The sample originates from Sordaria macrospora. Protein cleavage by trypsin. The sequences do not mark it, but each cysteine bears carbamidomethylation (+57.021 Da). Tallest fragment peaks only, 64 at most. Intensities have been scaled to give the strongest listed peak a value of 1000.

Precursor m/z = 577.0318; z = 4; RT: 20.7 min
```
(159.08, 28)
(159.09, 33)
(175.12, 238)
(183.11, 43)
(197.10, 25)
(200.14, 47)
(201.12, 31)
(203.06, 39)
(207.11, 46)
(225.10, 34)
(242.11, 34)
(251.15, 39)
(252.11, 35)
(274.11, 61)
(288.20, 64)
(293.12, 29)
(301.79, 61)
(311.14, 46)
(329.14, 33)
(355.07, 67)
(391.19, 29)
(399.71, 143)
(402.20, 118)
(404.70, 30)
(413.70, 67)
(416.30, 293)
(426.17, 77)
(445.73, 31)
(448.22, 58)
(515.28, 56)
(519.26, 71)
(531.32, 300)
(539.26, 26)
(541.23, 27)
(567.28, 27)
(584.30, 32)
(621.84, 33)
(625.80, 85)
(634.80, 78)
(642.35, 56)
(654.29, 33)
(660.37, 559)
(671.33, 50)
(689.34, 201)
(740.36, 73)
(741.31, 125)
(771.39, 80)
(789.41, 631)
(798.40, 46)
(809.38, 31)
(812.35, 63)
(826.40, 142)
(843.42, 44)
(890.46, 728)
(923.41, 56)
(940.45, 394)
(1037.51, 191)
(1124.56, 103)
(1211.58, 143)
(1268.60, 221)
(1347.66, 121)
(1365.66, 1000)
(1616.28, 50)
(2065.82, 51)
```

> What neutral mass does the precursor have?
Evaluating 4 × (m/z − 1.00728) gives 2304.098 Da.

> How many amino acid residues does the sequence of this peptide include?
Number of residues: 21.

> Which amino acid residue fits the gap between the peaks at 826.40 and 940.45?
The observed gap, 114.05, agrees with the residue mass of asparagine (N), 114.04.

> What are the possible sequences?
KASDISSHNPGSSFTEEDKLR
How sure: firm
Lower-ranked matches: n/a

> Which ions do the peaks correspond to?
159.08 -> internal AS; 175.12 -> y1; 183.11 -> b2-NH3; 200.14 -> b2; 201.12 -> internal IS; 203.06 -> internal SD; 242.11 -> internal PGS; 252.11 -> internal HN; 274.11 -> internal ASD; 288.20 -> y2; 329.14 -> internal PGSS; 402.20 -> b4; 404.70 -> b8-H2O²⁺; 413.70 -> b8²⁺; 416.30 -> y3; 426.17 -> internal SSHN; 445.73 -> y7²⁺; 515.28 -> b5; 531.32 -> y4; 539.26 -> b11-NH3²⁺; 584.30 -> b6-H2O; 625.80 -> b13-H2O²⁺; 634.80 -> b13²⁺; 642.35 -> y5-H2O; 660.37 -> y5; 671.33 -> b7-H2O; 689.34 -> b7; 740.36 -> y13²⁺; 771.39 -> y6-H2O; 789.41 -> y6; 798.40 -> a8; 809.38 -> b8-NH3; 826.40 -> b8; 890.46 -> y7; 923.41 -> b9-NH3; 940.45 -> b9; 1037.51 -> b10; 1124.56 -> y9; 1211.58 -> y10; 1268.60 -> b13; 1347.66 -> y12-H2O; 1365.66 -> y12